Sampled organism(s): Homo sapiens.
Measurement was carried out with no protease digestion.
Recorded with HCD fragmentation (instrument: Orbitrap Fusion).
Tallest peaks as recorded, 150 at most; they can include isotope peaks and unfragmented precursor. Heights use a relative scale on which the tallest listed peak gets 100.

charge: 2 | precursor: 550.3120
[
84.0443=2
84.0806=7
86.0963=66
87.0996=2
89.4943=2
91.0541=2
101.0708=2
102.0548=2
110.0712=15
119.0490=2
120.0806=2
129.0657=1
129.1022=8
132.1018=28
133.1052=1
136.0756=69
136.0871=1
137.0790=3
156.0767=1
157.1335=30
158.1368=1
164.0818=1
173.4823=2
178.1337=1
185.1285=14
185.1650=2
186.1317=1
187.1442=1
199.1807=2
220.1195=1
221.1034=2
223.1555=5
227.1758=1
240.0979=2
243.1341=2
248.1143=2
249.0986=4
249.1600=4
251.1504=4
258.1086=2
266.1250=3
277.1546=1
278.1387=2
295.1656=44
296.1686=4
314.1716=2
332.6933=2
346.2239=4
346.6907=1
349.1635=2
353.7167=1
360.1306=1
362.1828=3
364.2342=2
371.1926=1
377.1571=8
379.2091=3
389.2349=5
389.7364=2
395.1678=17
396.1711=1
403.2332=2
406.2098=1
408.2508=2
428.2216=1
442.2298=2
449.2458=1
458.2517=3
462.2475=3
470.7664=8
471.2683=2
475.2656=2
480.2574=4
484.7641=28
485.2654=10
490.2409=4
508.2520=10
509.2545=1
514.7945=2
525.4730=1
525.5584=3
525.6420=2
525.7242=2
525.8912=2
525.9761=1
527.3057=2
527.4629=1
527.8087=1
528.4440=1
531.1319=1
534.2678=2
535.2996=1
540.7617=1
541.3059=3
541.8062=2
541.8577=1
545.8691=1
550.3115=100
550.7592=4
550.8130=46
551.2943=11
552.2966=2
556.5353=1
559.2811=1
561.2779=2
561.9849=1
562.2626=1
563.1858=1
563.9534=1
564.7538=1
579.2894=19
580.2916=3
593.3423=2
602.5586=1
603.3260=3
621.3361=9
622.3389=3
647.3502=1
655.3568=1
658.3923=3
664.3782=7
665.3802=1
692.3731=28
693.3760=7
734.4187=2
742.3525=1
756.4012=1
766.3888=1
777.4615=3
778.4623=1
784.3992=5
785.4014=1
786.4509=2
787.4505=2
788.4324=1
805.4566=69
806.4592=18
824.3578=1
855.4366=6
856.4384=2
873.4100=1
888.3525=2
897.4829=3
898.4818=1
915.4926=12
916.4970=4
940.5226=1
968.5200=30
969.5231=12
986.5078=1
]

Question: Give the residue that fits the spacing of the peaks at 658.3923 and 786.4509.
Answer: The residue mass of glutamine (Q) is 128.0586, which matches the gap of 128.0586.

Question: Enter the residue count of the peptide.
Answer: Residue count: 9.

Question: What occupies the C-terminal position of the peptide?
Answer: L/I, leucine or isoleucine.

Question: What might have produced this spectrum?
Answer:
#1 ALEQHILYL - very strong, 99%

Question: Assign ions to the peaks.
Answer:
84.0443,immonium E-H2O
86.0963,immonium L/I
87.0996,immonium L/I isotope
101.0708,immonium Q
102.0548,immonium E
110.0712,immonium H
132.1018,y1
133.1052,y1 isotope
136.0756,immonium Y
137.0790,immonium Y isotope
157.1335,a2
158.1368,a2 isotope
185.1285,b2
186.1317,b2 isotope
199.1807,int(IL-CO)
223.1555,int(HI-CO)
227.1758,int(IL)
240.0979,int(EQ-H2O)
243.1341,int(LE)
251.1504,int(HI)
258.1086,int(EQ)
266.1250,int(QH)
277.1546,y2-H2O
295.1656,y2
296.1686,y2 isotope
314.1716,b3
346.6907,b6^2+
364.2342,int(HIL)
371.1926,int(LEQ)
377.1571,int(EQH-H2O)
379.2091,int(QHI)
395.1678,int(EQH)
396.1711,int(EQH) isotope
403.2332,b7^2+
408.2508,y3
442.2298,b4
449.2458,y7-H2O^2+
458.2517,y7^2+
484.7641,b8^2+
485.2654,b8^2+ isotope
508.2520,int(LEQH)
509.2545,int(LEQH) isotope
514.7945,y8^2+
541.3059,precursor-H2O^2+
541.8062,precursor-H2O^2+ isotope
550.3115,precursor^2+
550.8130,precursor^2+ isotope
551.2943,a5
552.2966,a5 isotope
561.2779,b5-H2O
562.2626,b5-NH3
579.2894,b5
580.2916,b5 isotope
658.3923,y5
664.3782,a6
665.3802,a6 isotope
692.3731,b6
693.3760,b6 isotope
777.4615,a7
778.4623,a7 isotope
786.4509,y6
787.4505,y6 isotope
788.4324,b7-NH3
805.4566,b7
806.4592,b7 isotope
897.4829,y7-H2O
898.4818,y7-H2O isotope
915.4926,y7
916.4970,y7 isotope
940.5226,a8
968.5200,b8
969.5231,b8 isotope

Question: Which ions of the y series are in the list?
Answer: y1, y2, y3, y5, y6, y7 and y8.